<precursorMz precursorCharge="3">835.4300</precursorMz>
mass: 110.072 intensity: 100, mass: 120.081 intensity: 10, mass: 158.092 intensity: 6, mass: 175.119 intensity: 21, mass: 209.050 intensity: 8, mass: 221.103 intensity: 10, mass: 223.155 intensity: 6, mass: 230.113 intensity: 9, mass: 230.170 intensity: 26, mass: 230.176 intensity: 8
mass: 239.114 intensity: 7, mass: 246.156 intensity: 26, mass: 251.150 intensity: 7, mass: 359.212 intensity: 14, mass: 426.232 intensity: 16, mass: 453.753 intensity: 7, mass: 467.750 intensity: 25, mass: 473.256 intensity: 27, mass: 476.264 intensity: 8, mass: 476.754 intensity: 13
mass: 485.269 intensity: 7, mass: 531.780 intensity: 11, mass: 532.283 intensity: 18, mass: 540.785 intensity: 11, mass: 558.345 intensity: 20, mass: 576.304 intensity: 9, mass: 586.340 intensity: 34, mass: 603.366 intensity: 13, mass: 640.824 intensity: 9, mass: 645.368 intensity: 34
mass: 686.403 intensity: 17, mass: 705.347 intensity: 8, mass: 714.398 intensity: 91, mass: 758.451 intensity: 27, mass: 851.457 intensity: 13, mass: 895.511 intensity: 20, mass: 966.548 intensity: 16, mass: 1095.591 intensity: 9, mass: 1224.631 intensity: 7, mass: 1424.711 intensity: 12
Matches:
1) [+229.1629]-ENLQHTQAEEEAHLLTQQR | 99%
PTMs: a TMT 6/10/11-plex tag on the N-terminus
Elemental formula: C102[13C]4H171N32[15N]O37
Calculated mass: 2503.2618 Da
Error: +2.5 ppm
Bond coverage: 16 of 18
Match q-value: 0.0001
Measured neutral mass: 2503.268 Da
Peak annotations: 175.119 = y1 | 532.283 = y4 | 645.368 = y5 | 758.451 = y6 | 895.511 = y7 | 966.548 = y8 | 1095.591 = y9 | 1224.631 = y10 | 1424.711 = y12 | 359.212 = b1 | 473.256 = b2 | 586.340 = b3 | 714.398 = b4 | 851.457 = b5 | 426.232 = b5^2+ | 476.754 = b6^2+ | 540.785 = b7^2+ | 576.304 = b8^2+ | 640.824 = b9^2+ | 705.347 = b10^2+ | 158.092 = y1-17 | 467.750 = b6-18^2+ | 531.780 = b7-18^2+ | 558.345 = a3 | 686.403 = a4 | 221.103 = int(HT-18) | 223.155 = int(HL-28) | 230.113 = int(TQ) | 239.114 = int(HT) | 251.150 = int(HL) | 110.072 = immonium H | 230.170 = cleaved tag

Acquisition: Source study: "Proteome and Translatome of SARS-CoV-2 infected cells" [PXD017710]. Sample organism: Homo sapiens. Recorded for this sample: run type: fraction series; material: cells; fraction: 1. The proteins had been digested by trypsin. Measured on Q Exactive HF (HCD).